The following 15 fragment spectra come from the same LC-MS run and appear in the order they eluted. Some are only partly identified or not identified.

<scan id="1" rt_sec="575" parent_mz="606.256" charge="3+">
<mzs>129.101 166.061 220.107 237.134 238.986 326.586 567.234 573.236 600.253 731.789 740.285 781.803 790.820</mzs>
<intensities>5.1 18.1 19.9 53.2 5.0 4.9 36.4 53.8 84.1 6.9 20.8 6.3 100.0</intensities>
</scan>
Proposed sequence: VHTEEKSHEC(+57.02)SEC(+57.02)GK
Probability: 0.60
Assigned peaks: 790.820 (y13(2+)) | 600.253 (parent-18(3+)) | 573.236 (y14(3+)) | 237.134 (b2) | 740.285 (y6) | 731.789 (y12-17(2+)) | 781.803 (y13-18(2+)) | 129.101 (y1-18)

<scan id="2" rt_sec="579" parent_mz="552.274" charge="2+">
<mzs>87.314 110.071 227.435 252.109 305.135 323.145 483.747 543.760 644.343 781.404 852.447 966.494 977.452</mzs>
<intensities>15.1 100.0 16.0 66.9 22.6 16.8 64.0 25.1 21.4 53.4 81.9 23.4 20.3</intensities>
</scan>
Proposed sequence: HNAHGAGNGLR
Probability: 0.90
Molecular formula: C44H70N20O14; Calculated mass: 1102.5380 Da; Share of listed intensity explained: 90%; Cleavages seen: 4 of 10; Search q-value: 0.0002; Organism: Homo sapiens
Assigned peaks: 110.071 (imm(H)) | 852.447 (y9) | 252.109 (b2) | 483.747 (y10(2+)) | 781.404 (y8) | 543.760 (parent-17(2+)) | 966.494 (y10) | 305.135 (b3-18) | 644.343 (y7) | 323.145 (b3)

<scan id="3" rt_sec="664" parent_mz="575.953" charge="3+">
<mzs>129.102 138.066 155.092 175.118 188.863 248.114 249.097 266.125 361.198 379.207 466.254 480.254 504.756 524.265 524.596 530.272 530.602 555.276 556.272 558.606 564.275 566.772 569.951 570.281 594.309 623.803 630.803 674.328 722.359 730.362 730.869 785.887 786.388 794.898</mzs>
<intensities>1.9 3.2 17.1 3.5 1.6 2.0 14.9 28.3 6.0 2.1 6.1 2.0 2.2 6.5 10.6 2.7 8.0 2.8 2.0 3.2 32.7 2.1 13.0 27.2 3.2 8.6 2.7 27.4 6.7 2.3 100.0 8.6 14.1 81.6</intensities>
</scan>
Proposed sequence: HQITHTREEQPHGR
Probability: 0.99
Molecular formula: C71H112N28O23; Calculated mass: 1724.8455 Da; Share of listed intensity explained: 80%; Cleavages seen: 9 of 13; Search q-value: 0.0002; Organism: Homo sapiens
Assigned peaks: 730.869 (y12(2+)) | 794.898 (y13(2+)) | 266.125 (b2) | 674.328 (y11(2+)) | 570.281 (parent-17(3+)) | 249.097 (b2-17) | 786.388 (y13-17(2+)) | 569.951 (parent-18(3+)) | 785.887 (y13-18(2+)) | 623.803 (y10(2+)) | 722.359 (y12-17(2+)) | 466.254 (y4) | 361.198 (b3-18) | 175.118 (y1) | 594.309 (y5) | 555.276 (y9(2+)) | 630.803 (b10(2+)) | 504.756 (y8(2+)) | 379.207 (b3) | 566.772 (b9(2+)) | 248.114 (b2-18) | 480.254 (b4)

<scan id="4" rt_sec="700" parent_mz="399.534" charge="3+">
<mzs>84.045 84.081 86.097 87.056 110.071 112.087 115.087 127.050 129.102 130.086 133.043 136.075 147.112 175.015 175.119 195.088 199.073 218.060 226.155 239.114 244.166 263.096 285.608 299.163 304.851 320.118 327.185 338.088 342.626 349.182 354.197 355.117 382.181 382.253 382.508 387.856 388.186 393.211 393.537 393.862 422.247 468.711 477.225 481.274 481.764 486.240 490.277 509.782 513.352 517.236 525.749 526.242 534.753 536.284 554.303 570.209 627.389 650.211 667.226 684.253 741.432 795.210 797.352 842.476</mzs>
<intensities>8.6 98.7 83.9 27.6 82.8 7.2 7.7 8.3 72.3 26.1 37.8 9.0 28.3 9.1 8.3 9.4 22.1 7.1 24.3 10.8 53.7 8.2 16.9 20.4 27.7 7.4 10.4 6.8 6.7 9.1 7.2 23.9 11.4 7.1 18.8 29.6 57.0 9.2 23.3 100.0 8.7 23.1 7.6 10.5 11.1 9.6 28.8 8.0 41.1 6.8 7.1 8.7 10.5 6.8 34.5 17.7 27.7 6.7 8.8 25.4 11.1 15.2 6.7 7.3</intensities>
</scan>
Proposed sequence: C(+57.02)GHTNNLRPK
Probability: 0.90
Molecular formula: C48H81N19O15S; Calculated mass: 1195.5880 Da; Share of listed intensity explained: 72%; Cleavages seen: 7 of 9; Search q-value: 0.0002; Organism: Homo sapiens
Assigned peaks: 393.862 (parent-17(3+)) | 84.081 (imm(K-17)) | 86.097 (imm(L/I)) | 110.071 (imm(H)) | 129.102 (y1-18) | 244.166 (y2) | 513.352 (y4) | 133.043 (a1) | 490.277 (y8(2+)) | 147.112 (y1) | 627.389 (y5) | 87.056 (imm(N)) | 130.086 (y1-17) | 684.253 (b6) | 226.155 (y2-18) | 355.117 (b3) | 393.537 (parent-18(3+)) | 468.711 (b8-17(2+)) | 570.209 (b5) | 285.608 (b5(2+)) | 481.764 (y8-17(2+)) | 741.432 (y6) | 239.114 (internal HT) | 481.274 (y8-18(2+)) | 327.185 (y8(3+)) | 195.088 (internal GH) | 667.226 (b6-17) | 509.782 (y9-18(2+)) | 477.225 (b8(2+)) | 842.476 (y7) | 112.087 (imm(R-17)) | 525.749 (b9(2+)) | 218.060 (b2) | 382.253 (y3-18) | 517.236 (b9-17(2+)) | 342.626 (b6(2+))

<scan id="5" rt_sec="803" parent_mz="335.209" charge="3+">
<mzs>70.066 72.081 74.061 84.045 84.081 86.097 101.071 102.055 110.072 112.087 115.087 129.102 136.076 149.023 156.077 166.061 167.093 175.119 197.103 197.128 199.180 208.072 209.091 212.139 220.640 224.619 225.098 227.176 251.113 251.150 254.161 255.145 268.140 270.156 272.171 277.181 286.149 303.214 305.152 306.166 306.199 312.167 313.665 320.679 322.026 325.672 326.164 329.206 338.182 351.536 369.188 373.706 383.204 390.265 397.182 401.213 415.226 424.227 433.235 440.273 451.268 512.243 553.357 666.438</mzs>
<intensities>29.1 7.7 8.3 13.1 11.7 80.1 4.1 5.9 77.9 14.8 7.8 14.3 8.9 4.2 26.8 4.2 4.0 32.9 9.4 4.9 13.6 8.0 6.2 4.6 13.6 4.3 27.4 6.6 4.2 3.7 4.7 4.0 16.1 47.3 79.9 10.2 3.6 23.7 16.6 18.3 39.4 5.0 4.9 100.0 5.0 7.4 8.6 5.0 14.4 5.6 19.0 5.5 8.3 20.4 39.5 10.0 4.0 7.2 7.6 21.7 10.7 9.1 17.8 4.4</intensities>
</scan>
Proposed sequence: SHLIIHKR
Probability: 0.99
Molecular formula: C45H78N16O10; Calculated mass: 1002.6087 Da; Share of listed intensity explained: 41%; Cleavages seen: 7 of 7; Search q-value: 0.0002; Organism: Homo sapiens
Assigned peaks: 86.097 (imm(L/I)) | 110.072 (imm(H)) | 306.199 (y7(3+)) | 175.119 (y1) | 225.098 (b2) | 303.214 (y2) | 440.273 (y3) | 390.265 (y6(2+)) | 553.357 (y4) | 112.087 (imm(R-17)) | 338.182 (b3) | 220.640 (y3(2+)) | 84.081 (imm(K-17)) | 451.268 (b4) | 277.181 (y4(2+)) | 197.103 (a2) | 329.206 (parent-18(3+)) | 666.438 (y5)

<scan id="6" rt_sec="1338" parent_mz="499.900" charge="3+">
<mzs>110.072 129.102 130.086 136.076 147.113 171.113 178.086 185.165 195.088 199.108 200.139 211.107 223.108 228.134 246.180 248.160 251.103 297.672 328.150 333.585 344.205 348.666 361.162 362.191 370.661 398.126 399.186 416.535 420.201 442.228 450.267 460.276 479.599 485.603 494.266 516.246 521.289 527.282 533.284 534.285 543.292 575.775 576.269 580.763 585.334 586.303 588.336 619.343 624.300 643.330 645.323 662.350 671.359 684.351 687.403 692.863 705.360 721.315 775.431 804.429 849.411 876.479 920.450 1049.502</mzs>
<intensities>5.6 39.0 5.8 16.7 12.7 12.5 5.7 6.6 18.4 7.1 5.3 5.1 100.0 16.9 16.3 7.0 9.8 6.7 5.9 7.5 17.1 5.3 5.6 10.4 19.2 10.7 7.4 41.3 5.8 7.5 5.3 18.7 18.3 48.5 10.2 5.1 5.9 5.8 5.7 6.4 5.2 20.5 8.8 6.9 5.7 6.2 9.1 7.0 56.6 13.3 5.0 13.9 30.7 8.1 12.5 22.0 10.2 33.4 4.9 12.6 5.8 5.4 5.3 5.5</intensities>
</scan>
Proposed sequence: SYPTEAKPSEC(+57.02)TK
Probability: 0.99
Molecular formula: C63H100N16O24S; Calculated mass: 1496.6817 Da; Share of listed intensity explained: 45%; Cleavages seen: 8 of 12; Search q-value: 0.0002; Organism: Homo sapiens
Assigned peaks: 223.108 (a2) | 624.300 (y11(2+)) | 416.535 (y11(3+)) | 129.102 (y1-18) | 721.315 (y6) | 575.775 (y10(2+)) | 136.076 (imm(Y)) | 147.113 (y1) | 251.103 (b2) | 442.228 (internal KPSE) | 399.186 (internal PTEA) | 248.160 (y2) | 328.150 (internal PTE) | 849.411 (y7) | 130.086 (y1-17) | 527.282 (internal PTEAK) | 361.162 (y6(2+)) | 1049.502 (y9) | 920.450 (y8) | 516.246 (y9-18(2+))

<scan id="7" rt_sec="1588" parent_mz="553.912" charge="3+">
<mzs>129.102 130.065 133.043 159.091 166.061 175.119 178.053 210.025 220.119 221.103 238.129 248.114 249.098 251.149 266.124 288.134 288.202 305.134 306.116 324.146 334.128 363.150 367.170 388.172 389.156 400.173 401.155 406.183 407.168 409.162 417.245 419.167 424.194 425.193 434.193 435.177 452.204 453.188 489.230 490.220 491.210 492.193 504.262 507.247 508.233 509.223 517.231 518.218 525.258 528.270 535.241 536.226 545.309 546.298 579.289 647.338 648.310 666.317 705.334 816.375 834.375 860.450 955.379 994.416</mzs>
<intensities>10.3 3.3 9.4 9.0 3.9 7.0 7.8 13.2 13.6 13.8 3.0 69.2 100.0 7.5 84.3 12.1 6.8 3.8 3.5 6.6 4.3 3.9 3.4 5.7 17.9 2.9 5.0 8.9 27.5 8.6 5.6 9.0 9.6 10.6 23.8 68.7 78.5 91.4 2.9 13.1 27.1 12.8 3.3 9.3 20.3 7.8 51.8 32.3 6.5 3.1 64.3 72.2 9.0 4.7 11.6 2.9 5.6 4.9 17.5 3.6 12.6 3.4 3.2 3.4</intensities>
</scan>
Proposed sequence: IHAGEASC(+57.02)EC(+57.02)QEIR
Probability: 0.90
Molecular formula: C65H106N22O25S2; Calculated mass: 1658.7141 Da; Share of listed intensity explained: 8%; Cleavages seen: 9 of 13; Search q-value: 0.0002; Organism: Homo sapiens
Assigned peaks: 705.334 (y5) | 834.375 (y6) | 579.289 (b6) | 133.043 (imm(C(cam))) | 545.309 (y4) | 251.149 (b2) | 175.119 (y1) | 288.202 (y2) | 648.310 (b7-18) | 417.245 (y3) | 666.317 (b7)

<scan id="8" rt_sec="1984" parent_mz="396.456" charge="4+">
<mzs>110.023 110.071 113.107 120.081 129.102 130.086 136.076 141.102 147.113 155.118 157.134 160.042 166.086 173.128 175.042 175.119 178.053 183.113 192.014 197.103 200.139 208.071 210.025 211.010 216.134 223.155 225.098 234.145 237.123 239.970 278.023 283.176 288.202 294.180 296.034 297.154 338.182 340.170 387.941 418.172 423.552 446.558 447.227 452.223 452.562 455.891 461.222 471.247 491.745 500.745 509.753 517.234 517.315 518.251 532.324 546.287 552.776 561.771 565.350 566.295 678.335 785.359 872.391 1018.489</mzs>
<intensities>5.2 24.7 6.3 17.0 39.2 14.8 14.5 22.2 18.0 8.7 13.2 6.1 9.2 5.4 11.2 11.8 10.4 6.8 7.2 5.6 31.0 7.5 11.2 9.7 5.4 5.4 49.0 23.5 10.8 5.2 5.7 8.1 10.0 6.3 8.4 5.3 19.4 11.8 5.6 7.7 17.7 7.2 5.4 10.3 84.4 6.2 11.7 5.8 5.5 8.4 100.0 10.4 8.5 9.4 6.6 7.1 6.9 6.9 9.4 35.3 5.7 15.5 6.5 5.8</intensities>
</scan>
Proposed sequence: NISHIPERLC(+57.02)ESK
Probability: 0.99
Molecular formula: C66H111N21O22S; Calculated mass: 1581.7933 Da; Share of listed intensity explained: 60%; Cleavages seen: 7 of 12; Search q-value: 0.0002; Organism: Homo sapiens
Assigned peaks: 509.753 (y8(2+)) | 452.562 (y11(3+)) | 225.098 (internal SH) | 129.102 (y1-18) | 566.295 (y9(2+)) | 200.139 (a2) | 110.071 (imm(H)) | 234.145 (y2) | 338.182 (internal ISH) | 147.113 (y1) | 423.552 (y10(3+)) | 785.359 (internal PERLC(+57.02)E) | 130.086 (y1-17) | 340.170 (y8(3+)) | 461.222 (y7(2+)) | 452.223 (b4) | 500.745 (y8-18(2+)) | 1018.489 (y8) | 678.335 (y11(2+)) | 197.103 (internal SH-28) | 216.134 (y2-18) | 297.154 (b3-18)

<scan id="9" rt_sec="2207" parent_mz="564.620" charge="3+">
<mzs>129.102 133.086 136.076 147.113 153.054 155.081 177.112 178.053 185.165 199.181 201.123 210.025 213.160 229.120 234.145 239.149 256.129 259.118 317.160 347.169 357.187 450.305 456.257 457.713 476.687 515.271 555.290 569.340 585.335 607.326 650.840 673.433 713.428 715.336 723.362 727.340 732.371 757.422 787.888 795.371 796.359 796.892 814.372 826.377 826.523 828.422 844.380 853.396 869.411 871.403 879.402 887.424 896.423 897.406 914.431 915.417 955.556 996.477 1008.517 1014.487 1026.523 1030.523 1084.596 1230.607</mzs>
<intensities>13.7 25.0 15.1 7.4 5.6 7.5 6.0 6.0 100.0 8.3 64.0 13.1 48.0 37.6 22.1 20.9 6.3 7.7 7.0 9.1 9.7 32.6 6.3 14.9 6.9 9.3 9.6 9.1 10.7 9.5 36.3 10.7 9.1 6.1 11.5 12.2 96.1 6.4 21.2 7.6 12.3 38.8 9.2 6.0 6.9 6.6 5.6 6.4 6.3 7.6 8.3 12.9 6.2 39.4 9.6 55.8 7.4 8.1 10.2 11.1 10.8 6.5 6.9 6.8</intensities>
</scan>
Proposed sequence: VEYSEEELKTHISK
Probability: 0.99
Molecular formula: C74H118N18O27; Calculated mass: 1690.8414 Da; Share of listed intensity explained: 38%; Cleavages seen: 10 of 13; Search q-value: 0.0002; Organism: Homo sapiens
Assigned peaks: 732.371 (y12(2+)) | 201.123 (a2) | 796.892 (y13(2+)) | 229.120 (b2) | 650.840 (y11(2+)) | 234.145 (y2) | 787.888 (y13-18(2+)) | 136.076 (imm(Y)) | 129.102 (y1-18) | 723.362 (y12-18(2+)) | 585.335 (y5) | 607.326 (y10(2+)) | 713.428 (y6) | 147.113 (y1) | 955.556 (y8) | 1084.596 (y9)

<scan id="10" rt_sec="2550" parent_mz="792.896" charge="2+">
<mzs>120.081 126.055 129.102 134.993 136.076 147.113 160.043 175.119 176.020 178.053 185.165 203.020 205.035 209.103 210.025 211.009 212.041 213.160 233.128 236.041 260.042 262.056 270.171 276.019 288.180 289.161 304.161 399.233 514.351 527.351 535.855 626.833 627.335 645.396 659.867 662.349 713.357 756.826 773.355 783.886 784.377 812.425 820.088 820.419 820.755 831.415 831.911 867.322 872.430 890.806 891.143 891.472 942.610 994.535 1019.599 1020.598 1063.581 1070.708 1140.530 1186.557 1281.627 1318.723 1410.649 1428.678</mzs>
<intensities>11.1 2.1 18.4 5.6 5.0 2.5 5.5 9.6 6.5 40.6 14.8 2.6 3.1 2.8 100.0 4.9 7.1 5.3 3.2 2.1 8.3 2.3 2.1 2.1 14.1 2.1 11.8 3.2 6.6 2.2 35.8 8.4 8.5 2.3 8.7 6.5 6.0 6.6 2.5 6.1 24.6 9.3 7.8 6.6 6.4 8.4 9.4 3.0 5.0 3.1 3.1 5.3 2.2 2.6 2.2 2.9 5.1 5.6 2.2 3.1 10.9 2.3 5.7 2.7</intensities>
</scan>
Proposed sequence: RLEQGEVPWGEER
Probability: 0.98
Molecular formula: C68H105N21O23; Calculated mass: 1583.7692 Da; Share of listed intensity explained: 20%; Cleavages seen: 6 of 12; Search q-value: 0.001; Organism: Homo sapiens
Assigned peaks: 784.377 (parent-17(2+)) | 304.161 (y2) | 1281.627 (b11) | 175.119 (y1) | 812.425 (b7) | 783.886 (parent-18(2+)) | 713.357 (b6) | 1410.649 (b12) | 891.472 (b8-18) | 872.430 (y7) | 399.233 (b3) | 1186.557 (y10) | 1428.678 (y12) | 773.355 (y6)

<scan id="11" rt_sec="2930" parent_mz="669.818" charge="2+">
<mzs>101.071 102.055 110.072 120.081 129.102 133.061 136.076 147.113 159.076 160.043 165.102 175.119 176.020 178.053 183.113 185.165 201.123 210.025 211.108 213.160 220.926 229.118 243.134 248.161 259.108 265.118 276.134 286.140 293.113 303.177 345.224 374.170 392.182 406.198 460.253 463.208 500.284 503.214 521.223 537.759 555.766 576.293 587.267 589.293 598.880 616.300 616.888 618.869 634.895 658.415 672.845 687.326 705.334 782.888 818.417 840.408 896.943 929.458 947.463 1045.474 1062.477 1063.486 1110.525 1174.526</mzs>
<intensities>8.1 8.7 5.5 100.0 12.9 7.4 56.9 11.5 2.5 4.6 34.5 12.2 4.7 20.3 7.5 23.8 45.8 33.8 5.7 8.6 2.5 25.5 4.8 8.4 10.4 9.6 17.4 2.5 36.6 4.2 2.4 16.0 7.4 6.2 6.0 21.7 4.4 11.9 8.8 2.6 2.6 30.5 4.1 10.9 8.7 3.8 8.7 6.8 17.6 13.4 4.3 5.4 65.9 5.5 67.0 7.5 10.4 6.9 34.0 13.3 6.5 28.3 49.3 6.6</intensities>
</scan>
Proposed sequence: EVYEIELC(+57.02)QR
Probability: 0.99
Molecular formula: C57H91N15O20S; Calculated mass: 1337.6286 Da; Share of listed intensity explained: 53%; Cleavages seen: 8 of 9; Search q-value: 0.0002; Organism: Homo sapiens
Assigned peaks: 818.417 (y6) | 705.334 (y5) | 136.076 (imm(Y)) | 1110.525 (y8) | 201.123 (a2) | 293.113 (internal YE) | 947.463 (y7) | 576.293 (y4) | 229.118 (b2) | 463.208 (y3) | 374.170 (b3-18) | 175.119 (y1) | 503.214 (b4-18) | 265.118 (internal YE-28) | 521.223 (b4) | 102.055 (a1) | 101.071 (imm(Q)) | 392.182 (b3) | 929.458 (y7-18) | 406.198 (internal YEI) | 211.108 (b2-18) | 687.326 (y5-18) | 243.134 (internal EI) | 303.177 (y2) | 616.300 (b5-18) | 555.766 (y8(2+))

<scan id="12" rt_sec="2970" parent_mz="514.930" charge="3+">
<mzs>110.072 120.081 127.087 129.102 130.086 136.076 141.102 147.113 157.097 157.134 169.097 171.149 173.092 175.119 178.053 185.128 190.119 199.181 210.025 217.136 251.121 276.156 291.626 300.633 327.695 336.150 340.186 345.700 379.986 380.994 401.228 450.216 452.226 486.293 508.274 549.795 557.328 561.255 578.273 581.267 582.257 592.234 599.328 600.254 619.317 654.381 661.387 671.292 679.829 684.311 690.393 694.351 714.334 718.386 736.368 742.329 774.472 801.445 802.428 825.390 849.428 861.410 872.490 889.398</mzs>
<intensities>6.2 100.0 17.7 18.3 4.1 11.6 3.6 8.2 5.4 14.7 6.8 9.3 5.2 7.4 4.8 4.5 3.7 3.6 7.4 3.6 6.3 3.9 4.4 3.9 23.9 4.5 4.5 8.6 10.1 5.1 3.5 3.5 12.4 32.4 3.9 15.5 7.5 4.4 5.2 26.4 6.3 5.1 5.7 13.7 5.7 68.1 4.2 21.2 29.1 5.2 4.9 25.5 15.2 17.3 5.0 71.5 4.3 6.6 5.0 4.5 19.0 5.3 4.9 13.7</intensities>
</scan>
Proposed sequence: ALYRDVMLENYR
Probability: 0.99
Molecular formula: C68H107N19O20S; Calculated mass: 1541.7660 Da; Share of listed intensity explained: 23%; Cleavages seen: 8 of 11; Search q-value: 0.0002
Assigned peaks: 679.829 (y10(2+)) | 581.267 (y4) | 694.351 (y5) | 849.428 (b7) | 718.386 (b6) | 157.134 (a2) | 452.226 (y3) | 136.076 (imm(Y)) | 175.119 (y1) | 619.317 (b5) | 736.368 (y11(2+)) | 690.393 (a6) | 185.128 (b2) | 825.390 (y6)

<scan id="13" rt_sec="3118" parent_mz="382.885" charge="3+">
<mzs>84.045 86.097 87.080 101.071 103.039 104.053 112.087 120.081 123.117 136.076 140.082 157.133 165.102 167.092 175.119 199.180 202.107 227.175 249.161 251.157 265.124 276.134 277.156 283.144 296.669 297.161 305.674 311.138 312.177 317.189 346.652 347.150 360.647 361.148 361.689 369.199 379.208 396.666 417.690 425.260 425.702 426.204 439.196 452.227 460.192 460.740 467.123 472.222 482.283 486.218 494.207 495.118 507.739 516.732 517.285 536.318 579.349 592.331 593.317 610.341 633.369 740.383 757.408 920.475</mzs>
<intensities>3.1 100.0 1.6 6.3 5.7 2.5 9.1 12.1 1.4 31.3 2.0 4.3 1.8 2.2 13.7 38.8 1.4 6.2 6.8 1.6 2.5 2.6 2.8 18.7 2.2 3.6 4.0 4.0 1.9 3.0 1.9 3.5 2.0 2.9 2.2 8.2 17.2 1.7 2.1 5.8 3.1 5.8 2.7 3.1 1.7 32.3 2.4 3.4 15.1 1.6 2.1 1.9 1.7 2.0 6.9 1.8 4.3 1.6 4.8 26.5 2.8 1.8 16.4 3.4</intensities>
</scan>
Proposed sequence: ILTPEGEIFK
Probability: 0.95
Molecular formula: C54H87N11O16; Calculated mass: 1145.6332 Da; Share of listed intensity explained: 43%; Cleavages seen: 4 of 9; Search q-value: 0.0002; Organism: Homo sapiens
Assigned peaks: 86.097 (imm(L/I)) | 199.180 (a2) | 460.740 (y8(2+)) | 120.081 (imm(F)) | 517.285 (y9(2+)) | 227.175 (b2) | 920.475 (y8) | 84.045 (imm(E-18)) | 452.227 (y8-17(2+)) | 277.156 (y2-17) | 361.689 (y6(2+)) | 740.383 (b7)

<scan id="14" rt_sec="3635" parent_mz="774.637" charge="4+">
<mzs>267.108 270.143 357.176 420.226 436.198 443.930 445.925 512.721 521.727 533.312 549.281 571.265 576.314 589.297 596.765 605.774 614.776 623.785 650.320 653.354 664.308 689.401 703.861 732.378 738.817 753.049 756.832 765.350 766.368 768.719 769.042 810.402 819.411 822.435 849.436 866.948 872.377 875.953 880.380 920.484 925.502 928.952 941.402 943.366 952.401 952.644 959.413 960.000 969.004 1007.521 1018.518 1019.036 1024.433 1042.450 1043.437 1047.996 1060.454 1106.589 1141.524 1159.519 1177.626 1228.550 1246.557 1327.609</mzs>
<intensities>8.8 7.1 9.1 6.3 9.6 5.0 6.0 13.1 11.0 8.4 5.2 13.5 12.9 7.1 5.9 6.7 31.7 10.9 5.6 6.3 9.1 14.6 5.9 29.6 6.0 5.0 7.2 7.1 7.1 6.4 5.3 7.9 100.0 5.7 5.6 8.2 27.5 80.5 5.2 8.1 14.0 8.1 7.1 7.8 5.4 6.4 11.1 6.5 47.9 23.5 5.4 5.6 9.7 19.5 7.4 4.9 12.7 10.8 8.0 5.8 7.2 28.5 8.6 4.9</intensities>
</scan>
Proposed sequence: YEHDDIVSTVSVLSSGTQAVSGSKDIC(+57.02)IK
Probability: 0.99
Molecular formula: C131H215N35O49S; Calculated mass: 3094.5129 Da; Share of listed intensity explained: 72%; Cleavages seen: 16 of 28; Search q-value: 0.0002; Organism: Homo sapiens
Assigned peaks: 819.411 (y16(2+)) | 875.953 (y17(2+)) | 969.004 (y19(2+)) | 614.776 (b11-18(2+)) | 732.378 (y14(2+)) | 1228.550 (b11-18) | 872.377 (b7) | 1007.521 (y9) | 1042.450 (b9-18) | 925.502 (y18(2+)) | 571.265 (b10-18(2+)) | 1060.454 (b9) | 959.413 (b8) | 521.727 (b9-18(2+)) | 623.785 (b11(2+)) | 1106.589 (y10) | 664.308 (b12-18(2+)) | 267.108 (internal EH) | 1246.557 (b11) | 533.312 (y4) | 866.948 (y17-18(2+)) | 920.484 (y8) | 1141.524 (b10-18) | 810.402 (y16-18(2+)) | 1177.626 (y11) | 941.402 (b8-18) | 960.000 (y19-18(2+)) | 653.354 (y12(2+)) | 420.226 (y3) | 703.861 (y13(2+)) | 1159.519 (b10) | 1327.609 (b12-18)

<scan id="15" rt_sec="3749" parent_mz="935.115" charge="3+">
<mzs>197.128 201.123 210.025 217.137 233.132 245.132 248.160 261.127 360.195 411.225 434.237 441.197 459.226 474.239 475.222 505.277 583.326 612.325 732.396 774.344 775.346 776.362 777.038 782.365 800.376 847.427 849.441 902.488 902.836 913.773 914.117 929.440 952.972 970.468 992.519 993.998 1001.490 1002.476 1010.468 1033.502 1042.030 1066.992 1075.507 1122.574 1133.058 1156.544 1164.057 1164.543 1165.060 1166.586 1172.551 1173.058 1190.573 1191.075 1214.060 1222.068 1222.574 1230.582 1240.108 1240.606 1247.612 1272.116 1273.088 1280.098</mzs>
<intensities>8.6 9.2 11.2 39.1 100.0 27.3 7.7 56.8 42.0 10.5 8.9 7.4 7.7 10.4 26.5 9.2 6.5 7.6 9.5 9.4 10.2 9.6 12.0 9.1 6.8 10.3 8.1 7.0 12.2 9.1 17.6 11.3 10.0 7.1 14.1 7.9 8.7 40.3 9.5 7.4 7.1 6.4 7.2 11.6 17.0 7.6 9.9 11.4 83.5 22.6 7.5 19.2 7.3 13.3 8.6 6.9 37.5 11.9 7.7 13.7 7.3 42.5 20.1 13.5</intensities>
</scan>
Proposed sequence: M(+15.99)IVDPVEPHGEM(+15.99)KFQWDLNAWTK
Probability: 0.98
Molecular formula: C127H187N31O37S2; Calculated mass: 2802.3146 Da; Share of listed intensity explained: 61%; Cleavages seen: 11 of 22; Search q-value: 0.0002; Organism: Homo sapiens
Assigned peaks: 233.132 (a2) | 1165.060 (y19(2+)) | 261.127 (b2) | 1272.116 (y21(2+)) | 360.195 (b3) | 1002.476 (y16(2+)) | 1222.574 (y20(2+)) | 475.222 (b4) | 1133.058 (y19-64(2+)) | 1240.606 (y21-64(2+) 13C) | 1191.075 (y20-64(2+) 13C) | 929.440 (parent-17(3+)) | 411.225 (b4-64) | 847.427 (y7) | 732.396 (y6) | 505.277 (y4) | 913.773 (parent-64(3+)) | 782.365 (b7-18) | 434.237 (y3) | 197.128 (b2-64) | 1214.060 (y20-17(2+)) | 1240.108 (y21-64(2+)) | 248.160 (y2) | 1156.544 (y19-17(2+)) | 441.197 (internal DPVE) | 1033.502 (y8) | 1190.573 (y20-64(2+)) | 970.468 (y16-64(2+)) | 800.376 (b7) | 1066.992 (y17(2+))

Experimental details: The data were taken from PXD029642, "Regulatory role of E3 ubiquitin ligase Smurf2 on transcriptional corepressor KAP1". Species of origin: Homo sapiens. The sample: strain: HEK293T; material: cells; genotype: FLAG-KAP1 overexpression. Digest: trypsin. These are HCD spectra acquired on Q Exactive.